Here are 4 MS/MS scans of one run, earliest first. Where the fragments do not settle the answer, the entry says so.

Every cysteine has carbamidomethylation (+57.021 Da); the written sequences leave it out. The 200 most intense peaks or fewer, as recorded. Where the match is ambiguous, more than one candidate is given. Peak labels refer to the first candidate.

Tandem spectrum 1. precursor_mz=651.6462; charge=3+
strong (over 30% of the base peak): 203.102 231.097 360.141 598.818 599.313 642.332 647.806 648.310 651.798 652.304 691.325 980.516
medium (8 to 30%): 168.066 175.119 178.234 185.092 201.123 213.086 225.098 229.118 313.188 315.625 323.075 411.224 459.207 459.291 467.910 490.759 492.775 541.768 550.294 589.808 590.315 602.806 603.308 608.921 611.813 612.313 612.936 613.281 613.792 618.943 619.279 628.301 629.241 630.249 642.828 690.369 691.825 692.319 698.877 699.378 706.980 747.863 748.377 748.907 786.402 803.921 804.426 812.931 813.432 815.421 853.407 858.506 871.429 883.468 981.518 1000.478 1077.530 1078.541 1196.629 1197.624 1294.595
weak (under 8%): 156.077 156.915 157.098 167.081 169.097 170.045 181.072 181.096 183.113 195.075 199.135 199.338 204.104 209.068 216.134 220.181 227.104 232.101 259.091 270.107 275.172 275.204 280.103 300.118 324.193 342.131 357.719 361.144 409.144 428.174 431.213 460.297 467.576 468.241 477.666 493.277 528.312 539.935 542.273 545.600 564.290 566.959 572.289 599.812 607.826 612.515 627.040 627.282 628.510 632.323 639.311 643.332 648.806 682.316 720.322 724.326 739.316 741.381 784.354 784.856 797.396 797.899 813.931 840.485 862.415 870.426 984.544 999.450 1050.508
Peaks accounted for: 275.204: y_2, 459.291: y_4, 858.506: y_8, 541.768: y_10^2, 1294.595: y_12, 647.806: y_12^2, 691.325: y_13^2, 747.863: y_14^2, 797.396: y_15^2, 231.097: b_2, 360.141: b_3, 459.207: b_4, 572.289: b_5, 528.312: y_5-H2O, 840.485: y_8-H2O, 984.544: y_10-H3PO4, 492.775: y_10-H3PO4^2, 550.294: y_11-H3PO4^2, 1196.629: y_12-H3PO4, 598.818: y_12-H3PO4^2, 642.332: y_13-H3PO4^2, 682.316: y_13-H2O^2, 698.877: y_14-H3PO4^2, 812.931: y_16-H3PO4^2, 213.086: b_2-H2O, 342.131: b_3-H2O, 853.407: b_8-H2O, 739.316: b_14-NH3^2, 203.102: a_2, 431.213: a_4, 157.098: internal-SP-CO, 167.081: internal-SP-H2O, 183.113: internal-LS-H2O, 185.092: internal-SP, 201.123: internal-LS, 216.134: internal-SK, 229.118: internal-EV, 259.091: internal-EE, 270.107: internal-PDG, 300.118: internal-SPD, 313.188: internal-PSK, 204.104: a_2 13C, 232.101: b_2 13C, 361.144: b_3 13C, 460.297: y_4 13C, 493.277: y_10-H3PO4^2 13C, 542.273: y_10^2 13C, 642.828: y_13-H3PO4^2 13C, 643.332: y_13-H3PO4^2 13C2, 648.310: y_12^2 13C, 648.806: y_12^2 13C2, 691.825: y_13^2 13C, 699.378: y_14-H3PO4^2 13C, 797.899: y_15^2 13C, 813.432: y_16-H3PO4^2 13C, 813.931: y_16-H3PO4^2 13C2, 1197.624: y_12-H3PO4 13C
Sequences that fit:
1. TEEVLSPDGS(ph)PSKSPSKK (75%)
2. TEEVLSPDGSPSKS(ph)PSKK (20%)
The fragments leave the site open.

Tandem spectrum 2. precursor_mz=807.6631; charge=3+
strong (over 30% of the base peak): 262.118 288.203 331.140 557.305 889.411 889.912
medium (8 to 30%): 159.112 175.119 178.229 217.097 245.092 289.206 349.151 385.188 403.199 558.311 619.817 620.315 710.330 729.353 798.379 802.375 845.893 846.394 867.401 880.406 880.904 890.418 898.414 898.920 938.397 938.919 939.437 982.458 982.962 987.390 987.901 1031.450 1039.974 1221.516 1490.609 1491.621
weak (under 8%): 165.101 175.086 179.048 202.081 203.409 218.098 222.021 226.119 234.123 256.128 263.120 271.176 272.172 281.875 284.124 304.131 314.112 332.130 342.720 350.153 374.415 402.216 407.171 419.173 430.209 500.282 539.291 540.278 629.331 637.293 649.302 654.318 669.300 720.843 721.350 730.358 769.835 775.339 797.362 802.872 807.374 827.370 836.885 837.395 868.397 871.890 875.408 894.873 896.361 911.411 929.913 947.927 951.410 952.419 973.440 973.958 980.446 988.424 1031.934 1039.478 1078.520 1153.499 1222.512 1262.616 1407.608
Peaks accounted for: 175.119: y_1, 288.203: y_2, 500.282: y_4, 557.305: y_5, 729.353: y_7, 987.390: y_17^2, 262.118: b_2, 349.151: b_3, 271.176: y_2-NH3, 539.291: y_5-H2O, 540.278: y_5-NH3, 654.318: y_6-H2O, 798.379: y_8-H3PO4, 669.300: y_12-NH3^2, 769.835: y_14-H3PO4^2, 894.873: y_16-H3PO4^2, 938.397: y_17-H3PO4^2, 1031.450: y_19-H3PO4^2, 245.092: b_2-NH3, 331.140: b_3-H2O, 430.209: b_4-H2O, 234.123: a_2, 202.081: internal-NS, 263.120: b_2 13C, 289.206: y_2 13C, 350.153: b_3 13C, 558.311: y_5 13C, 730.358: y_7 13C
Sequences that fit:
1. FNSVSSYS(ph)DSRKSS(ph)GDGPDLR (80%)

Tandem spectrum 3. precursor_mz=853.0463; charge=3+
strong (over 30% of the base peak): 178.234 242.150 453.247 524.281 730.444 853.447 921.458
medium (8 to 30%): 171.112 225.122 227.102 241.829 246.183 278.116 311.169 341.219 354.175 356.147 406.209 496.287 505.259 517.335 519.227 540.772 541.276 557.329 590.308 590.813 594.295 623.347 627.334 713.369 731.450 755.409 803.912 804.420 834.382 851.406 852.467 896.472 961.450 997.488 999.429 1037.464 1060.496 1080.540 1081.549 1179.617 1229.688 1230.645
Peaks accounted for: 557.329: y_5, 1037.464: y_9, 519.227: y_9^2, 242.150: b_2, 341.219: b_3, 225.122: b_2-NH3, 356.147: internal-PEE
Sequences that fit:
1. LQVPTPEEMSNLT(ph)PESS(ph)PELAK (35%)
2. LQVPT(ph)PEEMSNLTPESS(ph)PELAK (10%)
3. LQVPTPEEMSNLT(ph)PES(ph)SPELAK (10%)
The fragments leave the site open.
Looks chimeric with: TKEQASHLGGAVFSGAGNIAAATGLVK, 3+, precursor 852.46. Ions: 246.183: y_2, 517.335: y_5, 730.444: y_8, 1080.540: b_11, 1179.617: b_12, 1229.688: y_14

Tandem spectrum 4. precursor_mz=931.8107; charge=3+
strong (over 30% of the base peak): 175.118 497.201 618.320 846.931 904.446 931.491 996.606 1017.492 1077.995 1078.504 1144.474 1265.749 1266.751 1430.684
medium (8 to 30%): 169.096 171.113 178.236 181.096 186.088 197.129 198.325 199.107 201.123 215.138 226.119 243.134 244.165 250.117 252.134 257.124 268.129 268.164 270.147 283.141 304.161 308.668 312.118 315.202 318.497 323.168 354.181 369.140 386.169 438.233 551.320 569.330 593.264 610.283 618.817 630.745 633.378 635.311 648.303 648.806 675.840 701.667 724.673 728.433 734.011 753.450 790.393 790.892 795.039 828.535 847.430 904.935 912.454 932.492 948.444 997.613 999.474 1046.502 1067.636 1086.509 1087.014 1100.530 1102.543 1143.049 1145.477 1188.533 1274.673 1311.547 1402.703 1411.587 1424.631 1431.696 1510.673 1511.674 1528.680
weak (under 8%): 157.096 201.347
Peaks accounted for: 244.165: y_2, 315.202: y_3, 996.606: y_10, 1067.636: y_11, 1265.749: y_13, 633.378: y_13^2, 312.118: b_3, 369.140: b_4, 497.201: b_5, 610.283: b_6, 1144.474: b_10, 1528.680: b_14, 593.264: b_6-NH3, 1046.502: b_10-H3PO4, 1411.587: b_13-H2O, 1430.684: b_14-H3PO4, 1510.673: b_14-H2O, 252.134: internal-PTA-H2O, 257.124: internal-AGQ, 270.147: internal-PTA, 386.169: internal-EAGQ, 438.233: internal-PTAPA, 551.320: internal-PTAPAL, 569.330: internal-PALSSI, 997.613: y_10 13C, 1145.477: b_10 13C, 1266.751: y_13 13C, 1431.696: b_14-H3PO4 13C, 1511.674: b_14-H2O 13C
Sequences that fit:
1. (pyro)-QEAGQIS(ph)PNRPTSVPTAPALSSIIAPK (90%)

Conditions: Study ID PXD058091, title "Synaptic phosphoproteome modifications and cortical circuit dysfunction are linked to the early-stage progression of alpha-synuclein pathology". Sample origin: Mus musculus. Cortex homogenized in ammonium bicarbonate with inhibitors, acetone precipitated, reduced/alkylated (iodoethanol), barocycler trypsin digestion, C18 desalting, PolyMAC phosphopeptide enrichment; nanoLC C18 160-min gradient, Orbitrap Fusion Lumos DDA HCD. The sample: strain: C57; material: sensorimotor cortex homogenate; treatment: alpha-synuclein preformed fibrils; time: 3 months post-injection; extract: phosphopeptide enrichment (PolyMAC). Protein digestion was performed with trypsin. Instrument: Orbitrap Fusion Lumos, HCD.